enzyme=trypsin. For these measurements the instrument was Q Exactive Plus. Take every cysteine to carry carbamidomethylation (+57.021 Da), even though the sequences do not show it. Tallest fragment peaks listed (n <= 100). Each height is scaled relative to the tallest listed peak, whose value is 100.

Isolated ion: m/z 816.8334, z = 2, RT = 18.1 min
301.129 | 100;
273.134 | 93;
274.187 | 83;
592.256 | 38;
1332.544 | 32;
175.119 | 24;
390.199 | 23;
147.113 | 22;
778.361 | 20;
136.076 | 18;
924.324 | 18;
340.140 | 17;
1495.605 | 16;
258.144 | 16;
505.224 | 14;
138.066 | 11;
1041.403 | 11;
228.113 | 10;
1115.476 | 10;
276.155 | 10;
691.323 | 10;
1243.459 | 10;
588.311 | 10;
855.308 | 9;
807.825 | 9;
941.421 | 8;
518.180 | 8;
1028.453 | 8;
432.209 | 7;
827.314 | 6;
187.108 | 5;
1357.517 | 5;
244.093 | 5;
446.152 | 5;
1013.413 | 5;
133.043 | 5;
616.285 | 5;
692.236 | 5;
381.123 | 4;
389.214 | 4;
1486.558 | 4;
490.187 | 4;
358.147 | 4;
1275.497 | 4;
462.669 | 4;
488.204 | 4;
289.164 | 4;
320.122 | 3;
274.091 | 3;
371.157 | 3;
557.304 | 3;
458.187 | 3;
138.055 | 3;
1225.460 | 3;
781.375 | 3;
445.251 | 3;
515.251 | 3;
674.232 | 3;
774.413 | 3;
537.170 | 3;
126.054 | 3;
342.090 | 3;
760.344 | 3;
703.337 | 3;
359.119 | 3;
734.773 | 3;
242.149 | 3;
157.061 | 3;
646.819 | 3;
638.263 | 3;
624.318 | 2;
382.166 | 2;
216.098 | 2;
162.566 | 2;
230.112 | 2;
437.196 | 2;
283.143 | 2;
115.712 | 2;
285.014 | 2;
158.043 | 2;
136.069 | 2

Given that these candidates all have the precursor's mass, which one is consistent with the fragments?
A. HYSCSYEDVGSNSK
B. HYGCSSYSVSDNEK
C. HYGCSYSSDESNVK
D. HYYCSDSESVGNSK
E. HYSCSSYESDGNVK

Answer: B

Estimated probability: 0.99
Fragment annotation: 133.04 imm C(cam), 136.08 imm Y, 147.11 y1, 187.11 internal-SV, 216.10 internal-NE-CO, 244.09 internal-NE, 258.14 y2-H2O, 273.13 a2, 276.16 y2, 301.13 b2, 340.14 b3-H2O, 358.15 b3, 359.12 internal-DNE, 381.12 internal-YGC, 390.20 y3, 446.15 internal-SDNE, 462.67 b8-H2O++, 488.20 y4-NH3, 490.19 a4, 505.22 y4, 518.18 b4, 592.26 y5, 638.26 y11++, 674.23 b6-H2O, 691.32 y6, 692.24 b6, 734.77 b13-H2O++, 760.34 y7-H2O, 778.36 y7, 807.83 parent-H2O++, 827.31 a7, 855.31 b7, 924.32 b8-H2O, 941.42 y8, 1013.41 a9, 1028.45 y9, 1041.40 b9, 1115.48 y10, 1225.46 b11-H2O, 1243.46 b11, 1275.50 y11, 1332.54 y12, 1357.52 b12, 1486.56 b13, 1495.61 y13